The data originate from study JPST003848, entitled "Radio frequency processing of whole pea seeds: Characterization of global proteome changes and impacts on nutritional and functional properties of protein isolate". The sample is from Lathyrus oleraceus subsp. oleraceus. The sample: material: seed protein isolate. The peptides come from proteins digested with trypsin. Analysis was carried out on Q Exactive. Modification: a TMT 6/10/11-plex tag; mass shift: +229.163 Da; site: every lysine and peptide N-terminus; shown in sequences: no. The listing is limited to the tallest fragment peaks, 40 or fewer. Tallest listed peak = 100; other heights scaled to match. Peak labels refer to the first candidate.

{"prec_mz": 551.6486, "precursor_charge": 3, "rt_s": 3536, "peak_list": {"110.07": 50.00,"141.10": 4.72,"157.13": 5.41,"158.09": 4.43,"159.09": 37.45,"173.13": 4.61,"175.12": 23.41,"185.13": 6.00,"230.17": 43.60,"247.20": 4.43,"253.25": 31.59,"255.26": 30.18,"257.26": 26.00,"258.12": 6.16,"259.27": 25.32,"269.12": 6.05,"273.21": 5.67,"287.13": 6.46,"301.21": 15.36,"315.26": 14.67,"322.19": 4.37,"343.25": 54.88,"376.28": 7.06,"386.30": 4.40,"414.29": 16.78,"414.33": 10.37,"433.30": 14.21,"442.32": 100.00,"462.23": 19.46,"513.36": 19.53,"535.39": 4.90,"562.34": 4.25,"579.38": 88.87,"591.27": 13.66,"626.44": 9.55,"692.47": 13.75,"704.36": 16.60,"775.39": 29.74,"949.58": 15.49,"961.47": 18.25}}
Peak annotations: y1 175.12, y4 462.23, y5 591.27, y6 704.36, y7 775.39, y8 961.47, b1 343.25, b2 442.32, b3 579.38, b4 692.47, b6 949.58, y1-NH3 158.09, y2-NH3 287.13, a1 315.26, a2 414.33, internal-AL-CO 157.13, internal-AL 185.13, internal-WA 258.12, Imm-H 110.07, Imm-W 159.09, tag ion 230.17
Top hit: LVHLWALESAER [0.99]
Mods: only the fixed ones
Monoisotopic mass: 1651.9249 Da
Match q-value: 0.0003
Organism: Pisum sativum
Neutral mass: 1651.924 Da